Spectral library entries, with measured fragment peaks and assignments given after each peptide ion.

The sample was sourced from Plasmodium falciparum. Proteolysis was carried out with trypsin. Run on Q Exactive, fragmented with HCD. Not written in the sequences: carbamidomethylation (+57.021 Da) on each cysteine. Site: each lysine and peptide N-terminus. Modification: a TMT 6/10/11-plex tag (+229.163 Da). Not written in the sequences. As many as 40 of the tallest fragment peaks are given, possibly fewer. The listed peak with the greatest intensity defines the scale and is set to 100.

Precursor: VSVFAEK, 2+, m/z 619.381
110.072(11)
120.081(10) (imm F)
136.076(2)
159.113(2) (int(SV-CO))
173.150(5)
175.156(3)
176.160(5)
186.153(5)
187.108(2) (int(SV))
188.160(6)
229.167(3)
230.170(100) (intact tag)
248.181(17)
269.186(4)
301.244(21) (a(1))
329.239(21) (b(1))
334.176(2) (int(SVF))
376.276(30) (y(1))
388.276(4) (a(2))
398.260(3) (b(2)-H2O)
416.271(25) (b(2))
433.297(2)
487.344(9) (a(3))
497.329(4) (b(3)-H2O)
505.319(10) (y(2))
515.339(15) (b(3))
576.356(12) (y(3))
634.412(3) (a(4))
662.408(12) (b(4))
723.424(12) (y(4))
733.445(6) (b(5))
822.493(3) (y(5))
862.488(4) (b(6))
880.499(2)
909.525(11) (y(6))
1008.593(3)
1079.631(4)
1080.630(8)
1082.640(5)
1083.638(6)
How sure: near certain, 99%

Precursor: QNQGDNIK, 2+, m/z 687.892
110.072(6)
173.150(9)
175.119(3)
175.156(4)
176.160(8)
186.153(5)
188.160(13)
230.170(100) (intact tag)
243.109(5) (int(NQ))
247.197(7)
248.181(12)
303.083(9)
303.094(11)
330.234(20) (a(1))
358.229(27) (b(1))
376.276(45) (y(1))
472.272(17) (b(2))
473.329(5)
489.298(7)
489.360(9) (y(2))
572.335(8) (a(3))
600.331(10) (b(3))
603.403(24) (y(3))
657.351(4) (b(4))
679.377(7) (parent-NH3++)
718.429(4) (y(4))
772.379(20) (b(5))
775.451(11) (y(5))
869.396(3) (b(6)-NH3)
886.423(17) (b(6))
903.511(4) (y(6))
971.510(4) (a(7))
999.505(4) (b(7))
1017.556(4) (y(7))
1128.576(4)
1200.622(3)
1202.625(6)
1216.645(4)
1217.648(15)
1219.657(9)
How sure: near certain, 99%

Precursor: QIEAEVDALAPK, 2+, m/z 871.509
110.072(5)
173.150(6)
175.156(4)
176.160(6)
186.153(4)
188.160(5)
201.087(3) (int(EA))
228.134(3)
229.167(3)
230.170(66) (intact tag)
247.197(5)
248.181(7)
300.156(3) (int(AEV))
303.085(3)
315.203(3)
316.200(3)
318.213(4)
319.210(3)
330.234(17) (a(1))
358.229(54) (b(1))
376.276(24) (y(1))
384.224(4)
443.318(9) (a(2))
471.313(20) (b(2))
472.325(3)
473.329(100) (y(2))
544.366(17) (y(3))
572.361(6) (a(3))
600.356(31) (b(3))
657.450(5) (y(4))
671.393(15) (b(4))
728.487(17) (y(5))
772.440(9) (a(5))
800.435(32) (b(5))
843.513(7) (y(6))
899.504(13) (b(6))
1014.531(16) (b(7))
1085.568(11) (b(8))
1198.653(5) (b(9))
1269.688(3) (b(10))
How sure: near certain, 99%

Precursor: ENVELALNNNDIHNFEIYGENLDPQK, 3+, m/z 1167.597
110.072(47) (imm H)
207.088(4)
226.119(3) (int(PQ))
229.093(4) (int(NN))
230.170(34) (intact tag)
234.124(3) (int(NF-CO))
251.150(4) (int(IH))
252.109(16) (int(HN))
262.119(4) (int(NF))
331.218(5) (a(1))
344.120(3) (int(NND))
359.213(10) (b(1))
376.276(30) (y(1))
381.167(5)
391.162(4) (int(NFE))
399.178(3) (int(HNF))
441.136(3)
445.261(4) (a(2))
458.163(4) (int(NNND))
473.256(14) (b(2))
504.335(6) (y(2))
528.221(5) (int(HNFE))
544.330(10) (a(3))
572.325(12) (b(3))
601.387(100) (y(3))
641.304(3)
673.372(5) (a(4))
701.367(34) (b(4))
716.415(5) (y(4))
786.456(3) (a(5))
814.451(27) (b(5))
885.488(30) (b(6))
910.460(3) (b(14)++)
998.573(11) (b(7))
1112.620(4) (b(8))
1438.704(4) (b(11)-NH3)
1439.704(4) (b(11)-NH3 iso1)
1455.728(9) (b(11))
1568.812(3) (b(12))
1569.816(4) (b(12) iso1)
How sure: near certain, 99%

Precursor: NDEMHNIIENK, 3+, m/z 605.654
110.072(100) (imm H)
120.081(10)
136.076(17)
166.061(4)
173.150(3)
175.119(4)
188.160(4)
200.139(5)
213.845(3)
220.645(3)
230.170(50) (intact tag)
234.642(3)
235.119(7)
248.181(58)
252.109(7) (int(HN))
283.144(4)
301.244(4)
306.120(4)
329.239(6)
331.218(3)
344.213(3) (b(1))
376.276(19) (y(1))
414.697(10)
428.695(21) (b(5)++)
459.240(17) (b(2))
471.719(3)
476.307(4)
485.716(23) (b(6)++)
490.319(13) (y(2))
519.747(4)
560.288(5) (a(3))
577.356(3)
588.283(35) (b(3))
601.351(4) (y(3)-H2O)
619.362(16) (y(3))
662.326(3)
691.329(10) (a(4))
719.324(49) (b(4))
732.446(12) (y(4))
845.530(3) (y(5))
How sure: near certain, 99%